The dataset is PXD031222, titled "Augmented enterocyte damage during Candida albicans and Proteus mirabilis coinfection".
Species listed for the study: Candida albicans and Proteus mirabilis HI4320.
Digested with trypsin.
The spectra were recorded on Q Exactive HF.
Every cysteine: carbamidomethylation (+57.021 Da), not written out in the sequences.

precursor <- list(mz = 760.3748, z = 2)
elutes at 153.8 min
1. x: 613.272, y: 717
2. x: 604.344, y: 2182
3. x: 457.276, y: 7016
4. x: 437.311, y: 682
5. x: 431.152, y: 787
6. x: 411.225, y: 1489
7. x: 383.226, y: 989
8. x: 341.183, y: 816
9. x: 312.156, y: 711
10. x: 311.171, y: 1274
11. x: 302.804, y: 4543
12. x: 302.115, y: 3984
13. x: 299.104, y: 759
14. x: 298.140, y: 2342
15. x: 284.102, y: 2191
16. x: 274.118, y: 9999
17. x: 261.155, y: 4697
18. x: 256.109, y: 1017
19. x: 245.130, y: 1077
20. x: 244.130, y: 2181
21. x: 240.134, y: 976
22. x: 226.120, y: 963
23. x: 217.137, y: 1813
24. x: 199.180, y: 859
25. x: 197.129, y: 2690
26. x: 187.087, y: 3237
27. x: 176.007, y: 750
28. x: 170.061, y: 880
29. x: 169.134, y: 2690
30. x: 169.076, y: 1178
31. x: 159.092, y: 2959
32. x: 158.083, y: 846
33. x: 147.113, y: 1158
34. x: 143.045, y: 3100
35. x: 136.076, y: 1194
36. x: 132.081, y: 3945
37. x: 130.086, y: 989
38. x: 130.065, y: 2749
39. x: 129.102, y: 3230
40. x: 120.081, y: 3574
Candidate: DWEGSLLDFPVNK (0.98)
PTMs: none; Elemental formula: C70H102N16O22; Precursor error: -0.3 ppm; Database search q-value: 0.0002; From protein: Fumarylacetoacetate hydrolase (PMI1173, B4EVW0); Location: 6-18; Taxon: Proteus mirabilis; Measured neutral mass: 1518.735 Da; Residues whose order the peaks leave open: D1-W2, G4-D8, P10-V11
Ion assignments: a2 = 274.12; y4 = 457.28; y2 = 261.16; b2 = 302.12; imm(F) = 120.08; y1-H2O = 129.10; imm(W) = 159.09; PV-CO internal = 169.13; PV internal = 197.13; b2-H2O = 284.10; y5 = 604.34; y2-NH3 = 244.13; PVN internal = 311.17; y1 = 147.11; FP internal = 245.13; y1-NH3 = 130.09; b3 = 431.15